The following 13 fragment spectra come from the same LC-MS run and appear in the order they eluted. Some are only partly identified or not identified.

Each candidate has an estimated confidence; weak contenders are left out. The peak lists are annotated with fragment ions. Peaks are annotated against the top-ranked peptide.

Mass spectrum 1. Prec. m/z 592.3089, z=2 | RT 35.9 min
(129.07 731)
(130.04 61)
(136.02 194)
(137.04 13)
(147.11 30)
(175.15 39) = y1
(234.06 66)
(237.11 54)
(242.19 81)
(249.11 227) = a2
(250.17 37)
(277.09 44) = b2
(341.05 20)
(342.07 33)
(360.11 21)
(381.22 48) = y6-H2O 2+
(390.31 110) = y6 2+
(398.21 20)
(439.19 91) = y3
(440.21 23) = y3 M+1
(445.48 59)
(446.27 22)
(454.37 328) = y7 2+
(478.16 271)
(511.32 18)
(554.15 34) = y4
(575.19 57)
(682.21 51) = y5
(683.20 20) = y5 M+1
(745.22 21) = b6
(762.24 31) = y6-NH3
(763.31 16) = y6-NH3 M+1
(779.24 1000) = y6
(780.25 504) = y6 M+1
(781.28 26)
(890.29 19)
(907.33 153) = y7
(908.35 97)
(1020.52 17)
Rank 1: YLKPQDYTR
Match confidence: confident
Theoretical neutral mass: 1182.6033 Da
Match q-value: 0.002
Taxon: Xenopus laevis
Specificity: one end was not made by the enzyme

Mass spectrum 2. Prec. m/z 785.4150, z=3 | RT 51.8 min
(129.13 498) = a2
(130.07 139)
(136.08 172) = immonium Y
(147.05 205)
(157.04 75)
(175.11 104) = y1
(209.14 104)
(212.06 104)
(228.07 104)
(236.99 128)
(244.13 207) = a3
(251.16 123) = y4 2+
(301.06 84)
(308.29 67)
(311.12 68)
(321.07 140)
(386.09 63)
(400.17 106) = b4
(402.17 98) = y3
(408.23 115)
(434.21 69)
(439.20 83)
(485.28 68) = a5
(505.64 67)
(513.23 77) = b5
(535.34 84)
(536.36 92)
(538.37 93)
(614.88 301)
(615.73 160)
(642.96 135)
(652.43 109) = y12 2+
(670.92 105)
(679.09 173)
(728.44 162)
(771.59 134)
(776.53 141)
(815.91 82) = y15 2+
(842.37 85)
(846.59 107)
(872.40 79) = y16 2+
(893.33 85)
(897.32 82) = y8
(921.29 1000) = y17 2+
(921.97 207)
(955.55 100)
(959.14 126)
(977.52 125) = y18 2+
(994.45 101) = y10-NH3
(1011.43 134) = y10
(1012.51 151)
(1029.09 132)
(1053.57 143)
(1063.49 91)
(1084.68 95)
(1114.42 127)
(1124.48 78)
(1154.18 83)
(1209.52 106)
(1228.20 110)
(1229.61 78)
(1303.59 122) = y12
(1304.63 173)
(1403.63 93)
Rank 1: VGDQLPNVQVYEGGPGNKVNIR at M+1
Match confidence: confident
Theoretical neutral mass: 2352.2186 Da
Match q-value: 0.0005

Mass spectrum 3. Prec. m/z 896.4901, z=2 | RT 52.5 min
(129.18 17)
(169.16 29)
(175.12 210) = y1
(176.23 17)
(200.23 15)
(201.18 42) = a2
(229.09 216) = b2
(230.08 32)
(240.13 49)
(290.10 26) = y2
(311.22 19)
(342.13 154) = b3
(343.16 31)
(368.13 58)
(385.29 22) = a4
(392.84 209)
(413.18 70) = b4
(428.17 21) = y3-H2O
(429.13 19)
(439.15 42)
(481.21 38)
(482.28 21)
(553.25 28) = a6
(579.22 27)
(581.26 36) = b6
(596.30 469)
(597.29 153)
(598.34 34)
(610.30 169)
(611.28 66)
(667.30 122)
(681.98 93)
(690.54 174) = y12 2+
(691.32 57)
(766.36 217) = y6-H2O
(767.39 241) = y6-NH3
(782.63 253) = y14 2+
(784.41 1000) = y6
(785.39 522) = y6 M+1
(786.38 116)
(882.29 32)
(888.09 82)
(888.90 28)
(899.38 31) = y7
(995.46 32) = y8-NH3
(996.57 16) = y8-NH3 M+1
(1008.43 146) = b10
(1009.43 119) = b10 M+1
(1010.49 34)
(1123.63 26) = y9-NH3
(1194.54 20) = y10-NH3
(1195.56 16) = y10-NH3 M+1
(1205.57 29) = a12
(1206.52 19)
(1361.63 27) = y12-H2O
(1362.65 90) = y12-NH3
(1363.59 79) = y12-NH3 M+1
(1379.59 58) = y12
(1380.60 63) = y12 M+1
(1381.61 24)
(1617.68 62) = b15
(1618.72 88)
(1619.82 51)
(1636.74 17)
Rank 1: VEIAPAAQLDPQLRDR
Match confidence: confident
Theoretical neutral mass: 1790.9639 Da
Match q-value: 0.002
Taxon: Xenopus laevis
Specificity: one end was not made by the enzyme

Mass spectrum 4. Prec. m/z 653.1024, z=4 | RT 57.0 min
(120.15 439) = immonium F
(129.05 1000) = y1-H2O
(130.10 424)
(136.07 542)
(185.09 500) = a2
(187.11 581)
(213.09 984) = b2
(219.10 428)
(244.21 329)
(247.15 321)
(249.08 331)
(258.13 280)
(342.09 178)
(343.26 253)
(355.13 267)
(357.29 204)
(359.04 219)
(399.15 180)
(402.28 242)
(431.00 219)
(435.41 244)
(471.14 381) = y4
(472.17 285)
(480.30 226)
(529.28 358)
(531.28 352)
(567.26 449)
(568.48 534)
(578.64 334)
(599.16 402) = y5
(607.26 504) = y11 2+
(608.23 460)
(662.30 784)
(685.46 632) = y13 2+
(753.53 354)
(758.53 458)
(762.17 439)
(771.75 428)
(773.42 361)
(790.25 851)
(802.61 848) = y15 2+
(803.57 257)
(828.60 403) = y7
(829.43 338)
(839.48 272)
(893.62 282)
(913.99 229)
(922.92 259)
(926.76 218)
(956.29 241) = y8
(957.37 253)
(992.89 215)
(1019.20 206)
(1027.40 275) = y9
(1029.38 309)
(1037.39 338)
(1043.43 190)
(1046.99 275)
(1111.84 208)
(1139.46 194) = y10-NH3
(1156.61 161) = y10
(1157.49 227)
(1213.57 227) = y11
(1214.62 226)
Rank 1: VLLPPGGGSNISFGVGEAQTQQPARK at M+1
Match confidence: fairly confident
Theoretical neutral mass: 2607.3769 Da
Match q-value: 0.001
Taxon: Xenopus laevis

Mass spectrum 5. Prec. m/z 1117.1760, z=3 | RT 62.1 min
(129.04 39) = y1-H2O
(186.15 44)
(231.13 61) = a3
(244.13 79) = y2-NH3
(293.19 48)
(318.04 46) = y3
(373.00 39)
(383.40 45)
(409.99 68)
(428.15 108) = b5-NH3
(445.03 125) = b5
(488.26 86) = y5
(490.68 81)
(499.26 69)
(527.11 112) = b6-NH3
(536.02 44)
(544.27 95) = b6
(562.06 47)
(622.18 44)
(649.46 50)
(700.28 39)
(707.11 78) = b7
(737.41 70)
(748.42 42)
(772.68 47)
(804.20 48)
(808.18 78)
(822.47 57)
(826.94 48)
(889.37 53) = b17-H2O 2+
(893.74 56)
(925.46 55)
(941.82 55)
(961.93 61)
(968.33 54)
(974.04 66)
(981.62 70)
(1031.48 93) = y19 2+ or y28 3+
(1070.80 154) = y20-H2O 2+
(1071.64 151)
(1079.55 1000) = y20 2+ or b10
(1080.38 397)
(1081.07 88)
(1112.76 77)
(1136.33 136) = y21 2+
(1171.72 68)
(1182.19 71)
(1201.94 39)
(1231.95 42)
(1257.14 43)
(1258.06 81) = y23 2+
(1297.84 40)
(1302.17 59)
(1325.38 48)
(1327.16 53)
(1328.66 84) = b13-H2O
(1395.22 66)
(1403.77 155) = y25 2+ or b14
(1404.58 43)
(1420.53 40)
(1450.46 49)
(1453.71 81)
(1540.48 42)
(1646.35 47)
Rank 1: SGNADVYENEIPGGQYTNLHFQ(+0.98)AHSMGLGNK
Match confidence: doubtful
Next best: SGNADVYENEIPGGQYTN(+0.98)LHFQAHSMGLGNK (doubtful); SGNADVYEN(+0.98)EIPGGQYTNLHFQAHSMGLGNK (doubtful); SGNADVYENEIPGGQ(+0.98)YTNLHFQAHSMGLGNK (doubtful)
Positional isomers that this scan does not fully resolve.

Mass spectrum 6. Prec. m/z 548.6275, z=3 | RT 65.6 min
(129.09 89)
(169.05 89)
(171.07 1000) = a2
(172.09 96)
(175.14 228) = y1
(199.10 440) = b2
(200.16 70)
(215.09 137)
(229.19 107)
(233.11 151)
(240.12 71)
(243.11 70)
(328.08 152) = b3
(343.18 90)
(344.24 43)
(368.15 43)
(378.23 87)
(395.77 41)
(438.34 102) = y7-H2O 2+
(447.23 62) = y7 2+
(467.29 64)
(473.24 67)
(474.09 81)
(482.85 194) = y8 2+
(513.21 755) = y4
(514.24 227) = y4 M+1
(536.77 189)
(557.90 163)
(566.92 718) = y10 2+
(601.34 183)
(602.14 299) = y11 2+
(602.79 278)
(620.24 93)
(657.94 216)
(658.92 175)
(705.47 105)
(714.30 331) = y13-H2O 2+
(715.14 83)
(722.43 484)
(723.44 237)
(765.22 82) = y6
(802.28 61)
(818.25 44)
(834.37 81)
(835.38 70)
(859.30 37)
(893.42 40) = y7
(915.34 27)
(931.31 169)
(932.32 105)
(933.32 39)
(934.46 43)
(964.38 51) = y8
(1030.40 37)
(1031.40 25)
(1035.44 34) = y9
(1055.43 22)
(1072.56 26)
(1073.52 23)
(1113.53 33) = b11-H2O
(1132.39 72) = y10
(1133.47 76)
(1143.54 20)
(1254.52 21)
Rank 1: VVEIAPAAQLDPQLR + an aluminium ion in place of three protons (+23.958 Da) (site open)
Match confidence: fairly confident
Taxon: Xenopus laevis

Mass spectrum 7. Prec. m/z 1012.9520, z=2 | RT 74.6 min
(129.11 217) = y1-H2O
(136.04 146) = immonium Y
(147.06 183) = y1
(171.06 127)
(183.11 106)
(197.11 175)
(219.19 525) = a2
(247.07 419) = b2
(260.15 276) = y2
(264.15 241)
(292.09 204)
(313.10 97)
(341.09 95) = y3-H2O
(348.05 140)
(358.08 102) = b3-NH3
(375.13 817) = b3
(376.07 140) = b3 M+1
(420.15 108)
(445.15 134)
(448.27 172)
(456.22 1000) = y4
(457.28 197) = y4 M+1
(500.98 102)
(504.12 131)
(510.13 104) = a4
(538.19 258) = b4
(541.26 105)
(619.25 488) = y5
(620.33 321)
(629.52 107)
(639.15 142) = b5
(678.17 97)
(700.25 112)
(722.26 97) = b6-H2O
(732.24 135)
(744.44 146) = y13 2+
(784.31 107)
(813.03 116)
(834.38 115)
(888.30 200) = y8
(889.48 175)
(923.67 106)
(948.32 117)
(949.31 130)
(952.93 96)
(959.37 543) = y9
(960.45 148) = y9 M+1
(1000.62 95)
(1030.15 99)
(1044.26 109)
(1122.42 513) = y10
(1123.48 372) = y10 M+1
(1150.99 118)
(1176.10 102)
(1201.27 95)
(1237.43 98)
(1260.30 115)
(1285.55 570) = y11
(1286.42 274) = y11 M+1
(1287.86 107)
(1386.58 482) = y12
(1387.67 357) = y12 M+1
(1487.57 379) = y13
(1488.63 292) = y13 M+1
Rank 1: DMQYTTYYAD(-18.01)GDYPVIK
Match confidence: tentative
Next best: DMQYTTYYADGD(-18.01)YPVIK (tentative)
Positional isomers that this scan does not fully resolve.

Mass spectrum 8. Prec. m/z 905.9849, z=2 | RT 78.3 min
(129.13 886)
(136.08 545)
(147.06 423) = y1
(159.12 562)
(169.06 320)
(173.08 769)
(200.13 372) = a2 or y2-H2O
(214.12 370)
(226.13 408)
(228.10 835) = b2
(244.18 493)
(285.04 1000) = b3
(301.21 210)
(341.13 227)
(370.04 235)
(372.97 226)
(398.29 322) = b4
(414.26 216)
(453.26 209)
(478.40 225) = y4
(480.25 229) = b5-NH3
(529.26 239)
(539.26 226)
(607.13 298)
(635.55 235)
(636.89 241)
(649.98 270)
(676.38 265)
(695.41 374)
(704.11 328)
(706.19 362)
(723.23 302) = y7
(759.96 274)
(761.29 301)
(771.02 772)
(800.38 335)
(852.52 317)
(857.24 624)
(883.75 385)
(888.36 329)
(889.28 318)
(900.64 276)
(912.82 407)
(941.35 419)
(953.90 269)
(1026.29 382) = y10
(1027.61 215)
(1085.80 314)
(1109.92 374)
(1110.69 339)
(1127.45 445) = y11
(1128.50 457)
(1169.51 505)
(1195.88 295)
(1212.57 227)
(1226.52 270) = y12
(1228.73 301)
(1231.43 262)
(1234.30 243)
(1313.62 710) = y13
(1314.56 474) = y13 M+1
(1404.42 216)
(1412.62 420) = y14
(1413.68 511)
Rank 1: NLGIVSVTSTDTGSLFAK at M+1
Match confidence: confident
Theoretical neutral mass: 1808.9520 Da
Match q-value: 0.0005

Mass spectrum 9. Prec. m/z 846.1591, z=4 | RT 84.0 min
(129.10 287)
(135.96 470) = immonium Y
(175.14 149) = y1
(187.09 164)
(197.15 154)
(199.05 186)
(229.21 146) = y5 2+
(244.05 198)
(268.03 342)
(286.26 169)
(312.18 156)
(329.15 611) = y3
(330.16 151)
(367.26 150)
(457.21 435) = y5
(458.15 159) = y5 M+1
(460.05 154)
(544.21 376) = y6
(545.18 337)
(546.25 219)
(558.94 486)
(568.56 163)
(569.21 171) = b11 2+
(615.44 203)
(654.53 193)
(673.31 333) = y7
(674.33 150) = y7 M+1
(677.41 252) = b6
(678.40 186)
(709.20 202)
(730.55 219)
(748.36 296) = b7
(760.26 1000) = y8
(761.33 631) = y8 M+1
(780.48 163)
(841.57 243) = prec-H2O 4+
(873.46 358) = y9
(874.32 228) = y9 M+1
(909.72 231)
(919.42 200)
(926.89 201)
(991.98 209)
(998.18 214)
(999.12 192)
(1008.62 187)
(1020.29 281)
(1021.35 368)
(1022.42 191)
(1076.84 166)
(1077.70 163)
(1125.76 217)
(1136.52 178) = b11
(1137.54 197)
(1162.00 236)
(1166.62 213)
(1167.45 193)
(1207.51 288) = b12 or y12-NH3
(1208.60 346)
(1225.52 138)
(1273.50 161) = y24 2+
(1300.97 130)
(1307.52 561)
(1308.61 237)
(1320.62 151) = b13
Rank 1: VLHTLLASGEDALDFTQESETSYISESGAPGR at M+1
Match confidence: fairly confident
Theoretical neutral mass: 3379.6056 Da
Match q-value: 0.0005
Taxon: Xenopus laevis

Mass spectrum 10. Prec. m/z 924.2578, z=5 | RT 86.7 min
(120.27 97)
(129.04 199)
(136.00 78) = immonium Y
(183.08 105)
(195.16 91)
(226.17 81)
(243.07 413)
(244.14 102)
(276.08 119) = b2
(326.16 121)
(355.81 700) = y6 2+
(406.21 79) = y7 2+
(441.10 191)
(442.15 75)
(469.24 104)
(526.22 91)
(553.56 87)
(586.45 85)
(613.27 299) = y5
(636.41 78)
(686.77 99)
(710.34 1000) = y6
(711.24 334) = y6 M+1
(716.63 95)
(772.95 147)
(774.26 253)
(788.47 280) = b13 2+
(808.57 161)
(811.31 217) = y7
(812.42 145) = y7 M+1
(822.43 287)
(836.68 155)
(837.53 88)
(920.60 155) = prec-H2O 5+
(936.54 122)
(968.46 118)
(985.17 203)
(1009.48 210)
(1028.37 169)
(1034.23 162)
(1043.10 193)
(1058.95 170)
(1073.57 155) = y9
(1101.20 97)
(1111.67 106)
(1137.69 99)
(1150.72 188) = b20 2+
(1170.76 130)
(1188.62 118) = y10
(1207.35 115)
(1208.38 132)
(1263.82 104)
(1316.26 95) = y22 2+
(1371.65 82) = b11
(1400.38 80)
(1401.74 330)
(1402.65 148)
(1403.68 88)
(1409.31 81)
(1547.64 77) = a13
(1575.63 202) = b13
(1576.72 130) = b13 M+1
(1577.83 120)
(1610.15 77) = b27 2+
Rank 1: FQKPIERIEDDGFPPESSLNYELEREVPLDDFTPPNNLR at M+1
Match confidence: fairly confident
Theoretical neutral mass: 4615.2507 Da
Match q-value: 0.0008

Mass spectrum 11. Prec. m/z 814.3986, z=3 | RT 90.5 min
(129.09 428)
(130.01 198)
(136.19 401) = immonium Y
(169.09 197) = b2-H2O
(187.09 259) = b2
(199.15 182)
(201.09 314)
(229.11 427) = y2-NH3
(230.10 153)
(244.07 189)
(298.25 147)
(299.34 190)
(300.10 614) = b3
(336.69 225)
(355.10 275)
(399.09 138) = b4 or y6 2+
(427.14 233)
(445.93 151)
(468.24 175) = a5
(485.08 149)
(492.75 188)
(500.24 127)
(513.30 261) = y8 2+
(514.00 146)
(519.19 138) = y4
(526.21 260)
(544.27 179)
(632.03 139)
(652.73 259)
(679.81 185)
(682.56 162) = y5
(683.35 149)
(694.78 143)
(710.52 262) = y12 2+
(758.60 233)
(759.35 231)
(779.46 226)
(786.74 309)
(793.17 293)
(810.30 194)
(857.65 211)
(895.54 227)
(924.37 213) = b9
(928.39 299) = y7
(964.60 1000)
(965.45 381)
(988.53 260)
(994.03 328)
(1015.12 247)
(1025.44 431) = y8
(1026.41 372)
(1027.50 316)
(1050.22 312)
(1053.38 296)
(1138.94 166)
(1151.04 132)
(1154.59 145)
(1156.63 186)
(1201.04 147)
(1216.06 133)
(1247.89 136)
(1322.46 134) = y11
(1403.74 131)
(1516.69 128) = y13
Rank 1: GEIVPAEEVPPPTVPMDYSWAR at M+1
Match confidence: confident
Theoretical neutral mass: 2439.1780 Da
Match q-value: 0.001

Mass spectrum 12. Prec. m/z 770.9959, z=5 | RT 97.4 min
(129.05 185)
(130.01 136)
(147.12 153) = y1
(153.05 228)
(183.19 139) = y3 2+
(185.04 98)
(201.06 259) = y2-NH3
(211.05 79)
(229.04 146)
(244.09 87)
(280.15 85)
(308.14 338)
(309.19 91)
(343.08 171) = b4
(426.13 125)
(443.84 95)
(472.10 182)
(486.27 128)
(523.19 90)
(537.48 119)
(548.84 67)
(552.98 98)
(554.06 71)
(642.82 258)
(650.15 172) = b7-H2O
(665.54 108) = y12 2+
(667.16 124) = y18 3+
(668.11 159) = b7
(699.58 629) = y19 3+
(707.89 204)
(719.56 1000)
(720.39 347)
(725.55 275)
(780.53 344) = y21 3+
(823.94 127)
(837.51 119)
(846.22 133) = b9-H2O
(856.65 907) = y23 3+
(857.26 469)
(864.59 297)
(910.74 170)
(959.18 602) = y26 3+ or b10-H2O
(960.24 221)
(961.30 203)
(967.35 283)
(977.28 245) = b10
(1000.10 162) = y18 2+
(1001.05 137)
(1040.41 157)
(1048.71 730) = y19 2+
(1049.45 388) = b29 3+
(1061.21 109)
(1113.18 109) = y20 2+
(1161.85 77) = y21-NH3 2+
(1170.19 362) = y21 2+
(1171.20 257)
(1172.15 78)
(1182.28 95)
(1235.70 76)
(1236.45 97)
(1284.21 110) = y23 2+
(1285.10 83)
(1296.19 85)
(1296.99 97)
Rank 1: ASPSSVDPVIPPIPMNEPPPGFRDILLREGPEGFAK with an aluminium ion in place of three protons (+23.958 Da); the site is not settled
Match confidence: tentative

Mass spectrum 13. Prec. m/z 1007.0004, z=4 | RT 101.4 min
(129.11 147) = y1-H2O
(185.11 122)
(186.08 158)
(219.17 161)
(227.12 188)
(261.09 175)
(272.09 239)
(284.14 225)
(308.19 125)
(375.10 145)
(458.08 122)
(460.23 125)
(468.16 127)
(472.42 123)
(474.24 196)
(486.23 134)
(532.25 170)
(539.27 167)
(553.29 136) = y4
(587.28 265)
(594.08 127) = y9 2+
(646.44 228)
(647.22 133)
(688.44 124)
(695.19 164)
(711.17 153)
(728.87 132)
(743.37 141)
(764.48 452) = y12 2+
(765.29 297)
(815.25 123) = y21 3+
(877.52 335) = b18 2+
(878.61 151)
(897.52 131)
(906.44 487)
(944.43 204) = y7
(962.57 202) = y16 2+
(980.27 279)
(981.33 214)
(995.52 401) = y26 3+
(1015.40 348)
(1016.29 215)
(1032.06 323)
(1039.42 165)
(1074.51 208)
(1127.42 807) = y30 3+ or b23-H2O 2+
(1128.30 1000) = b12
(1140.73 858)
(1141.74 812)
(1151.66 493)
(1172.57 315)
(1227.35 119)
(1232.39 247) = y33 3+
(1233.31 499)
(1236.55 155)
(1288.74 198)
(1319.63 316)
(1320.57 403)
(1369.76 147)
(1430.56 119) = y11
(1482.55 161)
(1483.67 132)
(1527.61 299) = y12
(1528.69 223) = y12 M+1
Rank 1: GSGQDEAPSLVSSRPLTALSFLGPEPEDLEDLYSRYK at M+1
Match confidence: fairly confident
Next best: GSGQ(+0.98)DEAPSLVSSRPLTALSFLGPEPEDLEDLYSRYK (doubtful)
The extra dalton could be deamidation or an isotope peak.
Theoretical neutral mass: 4022.9749 Da
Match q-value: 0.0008
Taxon: Xenopus laevis

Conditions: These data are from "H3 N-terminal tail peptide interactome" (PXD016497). The sample material stems from Xenopus laevis. Experimental condition: material: egg extract; extract: biotinylated H3.3 N-terminal tail peptide pull-down, streptavidin beads. Digestion protease: trypsin. Note that the data were acquired on Orbitrap Fusion with HCD fragmentation. Fragment tolerance: 0.5 m/z.